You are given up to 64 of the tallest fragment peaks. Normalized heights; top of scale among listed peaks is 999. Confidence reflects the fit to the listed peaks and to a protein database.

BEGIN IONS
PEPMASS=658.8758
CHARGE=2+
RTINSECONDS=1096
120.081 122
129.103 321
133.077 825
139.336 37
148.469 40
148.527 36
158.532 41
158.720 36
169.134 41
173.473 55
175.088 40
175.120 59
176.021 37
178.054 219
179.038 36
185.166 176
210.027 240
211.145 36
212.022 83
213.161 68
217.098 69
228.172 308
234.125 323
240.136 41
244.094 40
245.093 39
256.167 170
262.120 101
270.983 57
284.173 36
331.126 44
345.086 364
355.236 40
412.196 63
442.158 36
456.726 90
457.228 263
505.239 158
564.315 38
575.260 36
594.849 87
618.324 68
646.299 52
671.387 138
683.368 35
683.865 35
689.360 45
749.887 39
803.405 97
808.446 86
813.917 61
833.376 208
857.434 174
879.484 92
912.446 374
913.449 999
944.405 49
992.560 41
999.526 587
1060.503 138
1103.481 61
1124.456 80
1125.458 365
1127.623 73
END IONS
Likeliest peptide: GAPVLAHPGLTQR [good, 90%]
Modified residues: none | Chemical formula: C58H97N19O16 | Precursor error: +0.7 ppm | Intensity explained: 6% | Bond coverage: 6 of 12 | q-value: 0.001 | Protein match: Transcription antitermination protein NusB (nusB, Q1PUX1) | Organism: Kuenenia stuttgartiensis | Stretches of unproven order: G1-A2, P3-V4, P8-Q12
Peak annotations:
175.120,y1
594.849,y11^2
671.387,y6
808.446,y7
879.484,y8
992.560,y9

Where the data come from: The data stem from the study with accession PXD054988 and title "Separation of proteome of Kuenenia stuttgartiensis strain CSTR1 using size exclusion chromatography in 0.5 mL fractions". Sample: Candidatus Kuenenia stuttgartensis. Conditions of this sample: run type: fraction series; strain: CSTR1; material: cell extract; extract: size exclusion fraction F18 (0.5 mL); fraction: F18. Protease used: trypsin. Acquisition details: instrument Orbitrap Fusion, fragmentation HCD.